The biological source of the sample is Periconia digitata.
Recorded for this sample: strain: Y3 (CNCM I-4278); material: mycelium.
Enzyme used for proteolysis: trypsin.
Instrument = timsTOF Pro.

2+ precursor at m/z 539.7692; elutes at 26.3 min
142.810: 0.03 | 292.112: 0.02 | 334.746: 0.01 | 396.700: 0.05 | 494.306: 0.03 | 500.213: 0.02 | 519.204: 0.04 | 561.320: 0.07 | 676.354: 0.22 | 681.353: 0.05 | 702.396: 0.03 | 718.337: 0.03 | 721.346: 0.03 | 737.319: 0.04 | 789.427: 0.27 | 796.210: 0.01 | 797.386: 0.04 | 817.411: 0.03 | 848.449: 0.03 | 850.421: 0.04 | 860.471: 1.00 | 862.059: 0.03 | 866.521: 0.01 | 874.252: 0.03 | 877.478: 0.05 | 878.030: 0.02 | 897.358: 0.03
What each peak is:
860.471	y8
789.427	y7
676.354	y6
561.320	y5
718.337	b7
817.411	b8
500.213	b5-H2O
Sequence: SMAIDSIVDK (99%)
Precursor error: -12.7 ppm
Bonds covered: 6 of 9
Protein match: DUF7896 domain-containing protein (PDIGIT_LOCUS9048, A0A9W4XPF1)
Protein positions: 233-242
Species: Periconia digitata
Measured neutral mass: 1077.524 Da
Stretches of unproven order: S1-M2, S6-I7, D9-K10